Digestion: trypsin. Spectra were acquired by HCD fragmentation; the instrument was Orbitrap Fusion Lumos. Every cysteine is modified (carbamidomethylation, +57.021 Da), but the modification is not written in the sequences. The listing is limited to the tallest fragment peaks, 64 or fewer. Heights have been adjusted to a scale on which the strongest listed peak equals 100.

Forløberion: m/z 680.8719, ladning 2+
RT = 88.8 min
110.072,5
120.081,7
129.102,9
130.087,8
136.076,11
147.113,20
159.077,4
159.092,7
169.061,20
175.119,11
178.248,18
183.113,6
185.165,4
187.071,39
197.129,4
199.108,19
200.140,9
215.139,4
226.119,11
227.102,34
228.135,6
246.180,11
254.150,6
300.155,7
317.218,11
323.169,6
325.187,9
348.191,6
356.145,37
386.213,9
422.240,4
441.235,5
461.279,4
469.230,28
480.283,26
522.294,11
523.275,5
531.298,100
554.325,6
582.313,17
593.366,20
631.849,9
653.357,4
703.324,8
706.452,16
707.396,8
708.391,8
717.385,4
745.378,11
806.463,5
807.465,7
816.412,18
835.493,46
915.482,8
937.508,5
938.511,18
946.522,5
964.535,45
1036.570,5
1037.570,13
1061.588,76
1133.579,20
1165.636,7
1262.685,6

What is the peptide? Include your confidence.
{"EGLPEEIIYAVK": "secure"}

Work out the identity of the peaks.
[(147.113, "y1+"), (246.180, "y2+"), (317.218, "y3+"), (480.283, "y4+"), (593.366, "y5+"), (706.452, "y6+"), (835.493, "y7+"), (964.535, "y8+"), (1061.588, "y9+"), (531.298, "y9++"), (187.071, "b2+"), (300.155, "b3+"), (129.102, "y1-H2O+"), (130.087, "y1-NH3+"), (946.522, "y8-H2O+"), (522.294, "y9-H2O++"), (169.061, "b2-H2O+"), (159.077, "a2+"), (199.108, "int PE-CO"), (227.102, "int PE"), (348.191, "int IYA"), (356.145, "int PEE"), (461.279, "int IIYA"), (469.230, "int LPEE"), (582.313, "int PEEII"), (745.378, "int PEEIIY"), (136.076, "imm. Y")]

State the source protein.
Metal dependent phosphohydrolase (Moth_0272, Q2RLT2), residues 76 to 87 (shared; other genes: 1).

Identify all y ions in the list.
y1, y2, y3, y4, y5, y6, y7, y8 and y9.